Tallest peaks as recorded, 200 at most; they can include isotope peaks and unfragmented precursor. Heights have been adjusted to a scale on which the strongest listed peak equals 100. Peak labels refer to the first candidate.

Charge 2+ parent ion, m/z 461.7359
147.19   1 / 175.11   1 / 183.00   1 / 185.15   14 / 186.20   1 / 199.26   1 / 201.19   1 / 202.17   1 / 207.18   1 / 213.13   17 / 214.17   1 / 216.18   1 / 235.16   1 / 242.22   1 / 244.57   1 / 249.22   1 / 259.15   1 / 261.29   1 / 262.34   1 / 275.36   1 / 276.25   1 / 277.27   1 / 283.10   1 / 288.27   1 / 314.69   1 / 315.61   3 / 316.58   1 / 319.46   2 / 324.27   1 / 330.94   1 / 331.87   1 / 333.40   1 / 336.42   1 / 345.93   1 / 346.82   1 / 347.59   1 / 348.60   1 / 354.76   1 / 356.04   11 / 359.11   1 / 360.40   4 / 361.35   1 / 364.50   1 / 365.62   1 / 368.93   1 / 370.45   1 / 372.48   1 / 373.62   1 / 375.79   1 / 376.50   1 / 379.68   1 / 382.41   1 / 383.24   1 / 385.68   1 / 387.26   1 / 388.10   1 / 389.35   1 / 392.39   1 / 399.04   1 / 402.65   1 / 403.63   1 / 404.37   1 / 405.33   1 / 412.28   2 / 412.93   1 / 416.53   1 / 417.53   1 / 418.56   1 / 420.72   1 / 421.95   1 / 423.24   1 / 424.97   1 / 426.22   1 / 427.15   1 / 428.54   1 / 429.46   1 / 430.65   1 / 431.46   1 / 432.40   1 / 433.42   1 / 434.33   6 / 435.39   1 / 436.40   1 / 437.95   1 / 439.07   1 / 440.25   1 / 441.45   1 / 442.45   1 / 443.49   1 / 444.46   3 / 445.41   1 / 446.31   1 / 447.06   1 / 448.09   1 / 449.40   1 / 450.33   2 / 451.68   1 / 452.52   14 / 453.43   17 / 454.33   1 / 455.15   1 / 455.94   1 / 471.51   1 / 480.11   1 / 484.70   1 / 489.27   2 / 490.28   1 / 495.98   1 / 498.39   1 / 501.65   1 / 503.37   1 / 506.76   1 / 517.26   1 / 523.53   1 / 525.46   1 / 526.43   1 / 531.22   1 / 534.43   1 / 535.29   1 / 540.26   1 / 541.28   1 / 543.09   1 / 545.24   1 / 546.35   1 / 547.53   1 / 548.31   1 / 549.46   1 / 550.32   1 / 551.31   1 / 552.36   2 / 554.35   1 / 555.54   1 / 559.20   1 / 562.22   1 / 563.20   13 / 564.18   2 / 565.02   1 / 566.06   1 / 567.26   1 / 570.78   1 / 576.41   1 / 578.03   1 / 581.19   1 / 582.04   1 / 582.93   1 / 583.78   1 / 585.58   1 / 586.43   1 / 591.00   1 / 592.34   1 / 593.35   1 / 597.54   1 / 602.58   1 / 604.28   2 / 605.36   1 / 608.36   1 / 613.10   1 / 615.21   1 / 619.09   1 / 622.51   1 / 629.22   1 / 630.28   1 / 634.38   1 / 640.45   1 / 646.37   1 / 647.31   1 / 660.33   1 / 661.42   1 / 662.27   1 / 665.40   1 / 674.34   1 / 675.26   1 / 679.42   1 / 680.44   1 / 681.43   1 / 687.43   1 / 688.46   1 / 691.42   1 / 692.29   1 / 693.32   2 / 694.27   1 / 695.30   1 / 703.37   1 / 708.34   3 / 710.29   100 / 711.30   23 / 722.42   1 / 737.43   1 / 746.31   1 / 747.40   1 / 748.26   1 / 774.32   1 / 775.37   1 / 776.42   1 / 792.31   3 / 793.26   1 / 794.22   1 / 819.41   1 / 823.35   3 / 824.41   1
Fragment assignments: 185.15: a2, 213.13: b2, 356.04: y6++, 360.40: b3, 361.35: b3 isotope, 412.28: y7++, 434.33: y4, 435.39: y4 isotope, 452.52: parent-H2O++, 453.43: parent-NH3++, 489.27: b4, 490.28: b4 isotope, 563.20: y5, 564.18: y5 isotope, 710.29: y6, 711.30: y6 isotope, 823.35: y7, 824.41: y7 isotope
Best match: VLFEDGSR (99%)
Modifications: none
Formula: C40H63N11O14
Precursor mass error: +1.8 ppm
Source protein: phosphoglucomutase (alpha-D-glucose-1,6-bisphosphate-dependent) (BEMITA_LOCUS8689, A0A7S5HG09)
Protein positions: 491-498
Precursor neutral mass: 921.457 Da

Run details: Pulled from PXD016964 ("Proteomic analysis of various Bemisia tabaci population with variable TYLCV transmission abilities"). The sample comes from Bemisia tabaci. Conditions of this sample: material: whole adult insects; medium: cotton seedlings. Protease: trypsin. Instrument used: LTQ Orbitrap Velos. MS2 resolution: low (0.5 m/z tolerance).